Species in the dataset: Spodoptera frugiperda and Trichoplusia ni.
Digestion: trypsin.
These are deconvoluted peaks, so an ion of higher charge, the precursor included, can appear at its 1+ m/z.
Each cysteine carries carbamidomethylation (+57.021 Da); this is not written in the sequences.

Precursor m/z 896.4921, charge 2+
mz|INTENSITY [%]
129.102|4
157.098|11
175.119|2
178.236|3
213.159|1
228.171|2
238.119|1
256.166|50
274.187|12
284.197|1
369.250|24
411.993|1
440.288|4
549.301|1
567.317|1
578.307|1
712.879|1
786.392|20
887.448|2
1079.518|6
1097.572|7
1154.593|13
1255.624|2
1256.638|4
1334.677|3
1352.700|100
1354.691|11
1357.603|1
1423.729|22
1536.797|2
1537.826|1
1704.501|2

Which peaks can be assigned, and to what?
175.119 is y1, 274.187 is y2, 786.392 is y6, 887.448 is y7, 1097.572 is y9, 549.301 is y9^2+, 1154.593 is y10, 1255.624 is y11, 1352.700 is y12, 1423.729 is y13, 1536.797 is y14, 157.098 is b1, 256.166 is b2, 369.250 is b3, 440.288 is b4, 1334.677 is y12-H2O, 129.102 is a1, 228.171 is a2, 213.159 is VL internal, 284.197 is VLA internal, 567.317 is PTGPLT internal

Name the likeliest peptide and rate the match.
[Carbamyl]-LVLAPTGPLTPYHDVR
Probability: 0.85

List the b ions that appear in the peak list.
b1, b2, b3 and b4.

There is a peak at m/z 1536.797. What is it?
At m/z 1536.797 the ion is y14, which denotes the last 14 residues (LAPTGPLTPYHDVR), charge 1+.

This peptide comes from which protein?
Aminopeptidase W07G4.4 (LOC113506144, A0A7E5WVD4, Trichoplusia ni), residues 71 to 86.

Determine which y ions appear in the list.
y1, y2, y6, y7, y9, y10, y11, y12, y13 and y14.